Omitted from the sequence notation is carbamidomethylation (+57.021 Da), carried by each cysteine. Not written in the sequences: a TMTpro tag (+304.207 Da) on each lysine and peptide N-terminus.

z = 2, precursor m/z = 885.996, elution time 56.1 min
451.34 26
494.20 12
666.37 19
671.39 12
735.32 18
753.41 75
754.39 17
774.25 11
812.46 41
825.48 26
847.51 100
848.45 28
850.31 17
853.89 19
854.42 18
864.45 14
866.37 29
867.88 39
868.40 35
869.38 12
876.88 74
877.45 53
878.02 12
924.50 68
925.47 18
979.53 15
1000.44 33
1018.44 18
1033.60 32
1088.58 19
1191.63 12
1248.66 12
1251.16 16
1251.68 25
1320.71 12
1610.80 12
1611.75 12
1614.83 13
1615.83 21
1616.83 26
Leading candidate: DYQNVPGIEK (prob. 90%)
Chemical formula: C67[13C]14H129N15[15N]4O24
Calculated monoisotopic mass: 1769.9809 Da
Explained intensity: 34%
Bond coverage: 4 of 9
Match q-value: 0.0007
Protein match: Small ribosomal subunit protein uS15m (MRPS15, P82914)
Protein's organism: Homo sapiens
Measured neutral mass: 1769.977 Da
Order not fixed by the main ion series: D1-N4, P6-I8
Fragment assignments: [(847.51, "y5"), (876.88, "parent-H2O²⁺"), (924.50, "b5"), (848.45, "y5 isotope"), (825.48, "b4"), (451.34, "y1"), (925.47, "b5 isotope"), (1191.63, "b8"), (1320.71, "b9")]

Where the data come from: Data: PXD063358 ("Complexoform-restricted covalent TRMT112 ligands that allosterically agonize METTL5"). Sample: Homo sapiens. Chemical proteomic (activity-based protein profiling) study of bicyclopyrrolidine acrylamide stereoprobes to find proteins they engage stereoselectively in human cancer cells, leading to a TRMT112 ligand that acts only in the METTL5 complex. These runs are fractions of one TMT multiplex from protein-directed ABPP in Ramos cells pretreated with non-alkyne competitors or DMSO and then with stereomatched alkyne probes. Ramos cells treated with competitors (50 µM, 3 h) then alkyne probes (10 µM, 1 h); lysate click-conjugated to biotin-azide, streptavidin-enriched, on-bead trypsin digest, TMT labelled, fractionated; C18 nanoLC, Orbitrap MS3-based TMT quantification. The sample: strain: Ramos; material: cells; extract: streptavidin enrichment of probe-labelled proteins (protein-directed ABPP); method: TMT multiplex, MS3, Orbitrap; multiplexed conditions: DMSO or competitors FWG-1A, FWG-1B, FWG-2A, FWG-2B (50 µM, 3 h) followed by alkyne probes FWG-3A, FWG-3B, FWG-4A, FWG-4B (10 µM, 1 h); fraction: 06. The sample was digested using trypsin. The technique used to fragment the peptides was CID. Fragment masses are of low resolution, good to about 0.5 m/z.